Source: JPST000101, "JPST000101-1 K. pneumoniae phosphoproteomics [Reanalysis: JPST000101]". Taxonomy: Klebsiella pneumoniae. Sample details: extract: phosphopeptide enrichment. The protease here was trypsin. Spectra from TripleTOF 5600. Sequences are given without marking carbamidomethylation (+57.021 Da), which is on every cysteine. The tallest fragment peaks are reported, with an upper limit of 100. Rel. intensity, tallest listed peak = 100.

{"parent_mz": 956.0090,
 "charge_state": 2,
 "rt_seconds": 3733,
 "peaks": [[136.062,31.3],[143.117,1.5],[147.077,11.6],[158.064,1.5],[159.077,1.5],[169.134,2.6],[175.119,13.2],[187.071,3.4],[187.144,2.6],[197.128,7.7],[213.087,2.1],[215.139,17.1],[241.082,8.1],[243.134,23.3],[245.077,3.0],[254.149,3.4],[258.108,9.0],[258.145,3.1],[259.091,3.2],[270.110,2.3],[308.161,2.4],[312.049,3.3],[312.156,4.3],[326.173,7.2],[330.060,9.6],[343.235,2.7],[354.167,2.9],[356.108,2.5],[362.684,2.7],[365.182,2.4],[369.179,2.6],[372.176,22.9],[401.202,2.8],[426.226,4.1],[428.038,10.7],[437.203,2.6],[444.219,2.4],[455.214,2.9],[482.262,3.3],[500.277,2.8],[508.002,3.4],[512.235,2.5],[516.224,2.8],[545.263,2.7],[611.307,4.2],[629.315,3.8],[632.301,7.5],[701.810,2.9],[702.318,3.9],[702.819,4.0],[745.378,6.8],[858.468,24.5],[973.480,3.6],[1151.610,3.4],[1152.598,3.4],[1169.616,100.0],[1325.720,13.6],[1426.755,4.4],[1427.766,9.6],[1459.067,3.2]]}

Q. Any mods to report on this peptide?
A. No modifications to list.

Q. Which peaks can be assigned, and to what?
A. y_1+ = 175.119; y_4+ = 444.219; y_5+ = 545.263; y_6+ = 632.301; y_7+ = 745.378; y_8+ = 858.468; y_11+ = 1169.616; y_14+ = 1426.755; b_2+ = 243.134; b_3+ = 372.176; y_11-H2O+ = 1151.610; y_11-NH3+ = 1152.598; b_3-H2O+ = 354.167; a_2+ = 215.139; internal TG = 159.077; internal VP-CO = 169.134; internal VP = 197.128; internal PD = 213.087; internal EE-H2O = 241.082; internal GVP = 254.149; internal TGV = 258.145; internal EE = 259.091; internal GPD = 270.110; internal PVD = 312.156; internal ELTG = 401.202

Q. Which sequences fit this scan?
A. IEELTGVPVDIISTGPDR, 99%

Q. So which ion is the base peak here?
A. That peak, m/z 1169.616, is y_11+: the last 11 residues (PVDIISTGPDR), charge 1+.